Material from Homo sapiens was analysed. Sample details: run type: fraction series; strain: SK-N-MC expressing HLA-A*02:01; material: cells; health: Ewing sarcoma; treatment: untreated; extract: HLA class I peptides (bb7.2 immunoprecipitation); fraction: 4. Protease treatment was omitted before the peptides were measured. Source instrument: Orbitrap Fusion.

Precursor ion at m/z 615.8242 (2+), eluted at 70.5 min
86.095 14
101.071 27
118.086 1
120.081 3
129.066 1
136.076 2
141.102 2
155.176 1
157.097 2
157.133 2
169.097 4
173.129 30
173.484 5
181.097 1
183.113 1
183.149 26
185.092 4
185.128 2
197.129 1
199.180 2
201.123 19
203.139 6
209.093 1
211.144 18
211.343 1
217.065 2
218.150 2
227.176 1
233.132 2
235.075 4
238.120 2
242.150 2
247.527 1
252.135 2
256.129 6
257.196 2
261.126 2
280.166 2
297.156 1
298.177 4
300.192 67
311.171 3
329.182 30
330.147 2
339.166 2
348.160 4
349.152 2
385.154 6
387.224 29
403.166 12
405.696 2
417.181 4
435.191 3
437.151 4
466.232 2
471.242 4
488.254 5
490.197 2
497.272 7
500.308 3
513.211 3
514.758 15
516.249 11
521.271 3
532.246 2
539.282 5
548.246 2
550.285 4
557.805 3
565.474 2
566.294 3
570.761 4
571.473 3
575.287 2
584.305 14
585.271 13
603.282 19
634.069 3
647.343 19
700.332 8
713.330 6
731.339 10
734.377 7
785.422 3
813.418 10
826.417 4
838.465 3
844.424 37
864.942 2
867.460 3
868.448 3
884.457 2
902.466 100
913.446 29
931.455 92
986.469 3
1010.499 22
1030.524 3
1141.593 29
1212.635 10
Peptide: SLQPASM[Oxidation]ISPLA (prob. 99%)
Molecular formula: C53H91N13O18S; Calculated mass: 1229.6326 Da; Protein: RNA-binding motif, single-stranded-interacting protein 1 (RBMS1, P29558); Taxon: Homo sapiens; Observed mass: 1229.634 Da
Fragment annotation:
203.139: y2
300.192: y3
387.224: y4
500.308: y5
647.343: y6
734.377: y7
902.466: y9
1030.524: y10
201.123: b2
329.182: b3
497.272: b5
584.305: b6
731.339: b7
844.424: b8
931.455: b9
1141.593: b11
185.128: y2-H2O
838.465: y9-CH4SO
884.457: y9-H2O
183.113: b2-H2O
311.171: b3-H2O
566.294: b6-H2O
713.330: b7-H2O
826.417: b8-H2O
867.460: b9-CH4SO
913.446: b9-H2O
1010.499: b10-H2O
173.129: a2
141.102: internal PA-CO
157.097: internal SP-CO
169.097: internal PA
183.149: internal PL-CO
185.092: internal SP
211.144: internal PL
217.065: internal SM[Oxidation]-H2O
233.132: internal M[Oxidation]I-CO
235.075: internal SM[Oxidation]
238.120: internal PAS-H2O
242.150: internal LQ
256.129: internal PAS
261.126: internal M[Oxidation]I
280.166: internal ISP-H2O
297.156: internal QPA
298.177: internal ISP
330.147: internal SM[Oxidation]I-H2O
348.160: internal SM[Oxidation]I
403.166: internal PASM[Oxidation]
435.191: internal SM[Oxidation]IS
516.249: internal PASM[Oxidation]I
603.282: internal PASM[Oxidation]IS
86.095: Imm-L/I
101.071: Imm-Q